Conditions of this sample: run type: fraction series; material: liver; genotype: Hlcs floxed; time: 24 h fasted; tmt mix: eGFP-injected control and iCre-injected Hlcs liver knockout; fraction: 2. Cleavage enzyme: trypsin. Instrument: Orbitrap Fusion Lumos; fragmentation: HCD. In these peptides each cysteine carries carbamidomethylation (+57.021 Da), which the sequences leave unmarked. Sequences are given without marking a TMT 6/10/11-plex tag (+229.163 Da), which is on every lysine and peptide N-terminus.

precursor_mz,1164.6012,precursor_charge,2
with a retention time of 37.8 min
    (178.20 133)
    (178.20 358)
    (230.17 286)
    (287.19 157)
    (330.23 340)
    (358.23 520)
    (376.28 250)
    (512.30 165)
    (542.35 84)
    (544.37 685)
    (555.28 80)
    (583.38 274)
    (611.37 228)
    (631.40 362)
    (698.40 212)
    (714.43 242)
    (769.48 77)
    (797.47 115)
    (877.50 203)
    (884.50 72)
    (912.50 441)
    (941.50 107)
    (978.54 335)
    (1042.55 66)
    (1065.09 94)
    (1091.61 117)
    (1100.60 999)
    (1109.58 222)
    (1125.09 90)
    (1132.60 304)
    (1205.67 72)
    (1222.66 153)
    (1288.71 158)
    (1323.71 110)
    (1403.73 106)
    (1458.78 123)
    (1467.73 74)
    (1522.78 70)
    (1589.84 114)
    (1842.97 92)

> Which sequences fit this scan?
GAPGVSVDM(+15.99)NITYM(+15.99)SPAK [99%]

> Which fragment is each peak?
376.28 = y1 | 544.37 = y3 | 631.40 = y4 | 941.50 = y6 | 1042.55 = y7 | 287.19 = b1 | 358.23 = b2 | 512.30 = b4 | 611.37 = b5 | 698.40 = b6 | 797.47 = b7 | 912.50 = b8 | 714.43 = y5-CH4SO | 877.50 = y6-CH4SO | 978.54 = y7-CH4SO | 1205.67 = y9-CH4SO | 1467.73 = y11-CH4SO | 1109.58 = b10-CH4SO | 1222.66 = b11-CH4SO | 1323.71 = b12-CH4SO | 330.23 = a2 | 583.38 = a5 | 769.48 = a7 | 884.50 = a8 | 1132.60 = precursor-CH4SO(2+) | 555.28 = int. PGVSVD | 230.17 = intact tag

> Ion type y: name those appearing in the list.
y1, y3, y4, y6 and y7.

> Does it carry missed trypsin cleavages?
Zero missed sites.